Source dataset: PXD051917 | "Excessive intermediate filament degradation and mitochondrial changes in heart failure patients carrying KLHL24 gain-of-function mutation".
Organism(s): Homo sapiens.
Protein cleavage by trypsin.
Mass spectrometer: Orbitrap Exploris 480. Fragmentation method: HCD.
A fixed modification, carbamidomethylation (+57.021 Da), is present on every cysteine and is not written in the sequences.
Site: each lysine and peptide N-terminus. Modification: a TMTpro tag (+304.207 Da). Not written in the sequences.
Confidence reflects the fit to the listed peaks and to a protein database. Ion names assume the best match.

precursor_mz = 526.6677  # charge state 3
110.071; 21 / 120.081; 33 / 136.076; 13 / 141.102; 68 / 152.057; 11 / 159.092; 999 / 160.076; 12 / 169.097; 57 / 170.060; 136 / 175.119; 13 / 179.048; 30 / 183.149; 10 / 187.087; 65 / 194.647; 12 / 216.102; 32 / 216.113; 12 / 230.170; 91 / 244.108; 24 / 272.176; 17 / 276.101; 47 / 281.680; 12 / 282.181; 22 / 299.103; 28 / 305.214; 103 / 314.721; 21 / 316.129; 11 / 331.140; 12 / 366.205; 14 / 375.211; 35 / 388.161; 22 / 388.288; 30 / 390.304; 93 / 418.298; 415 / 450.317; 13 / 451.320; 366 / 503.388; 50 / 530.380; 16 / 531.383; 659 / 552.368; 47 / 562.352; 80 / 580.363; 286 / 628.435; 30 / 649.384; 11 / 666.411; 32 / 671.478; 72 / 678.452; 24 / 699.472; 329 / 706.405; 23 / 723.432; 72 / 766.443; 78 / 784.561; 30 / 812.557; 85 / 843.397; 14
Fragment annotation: 141.102 is int(PA-CO), 159.092 is W immonium, 169.097 is int(PA), 281.680 is y2-H2O++, 282.181 is int(IPA), 305.214 is cleaved tag, 316.129 is int(WE), 375.211 is y3-NH3++, 390.304 is a1, 418.298 is b1, 451.320 is y1, 503.388 is a2, 531.383 is b2, 562.352 is y2-H2O, 580.363 is y2, 628.435 is b3, 671.478 is a4, 699.472 is b4, 766.443 is y3, 784.561 is a5, 812.557 is b5
Best candidate: LIPALWEK
Probability: 0.99
Next best: none
Mass error: -1.6 ppm
Intensity explained: 80%
Bond coverage: 7 of 7
Protein: Pyroglutamyl-peptidase 1 (PGPEP1, Q9NXJ5)
Residues whose order the peaks leave open: none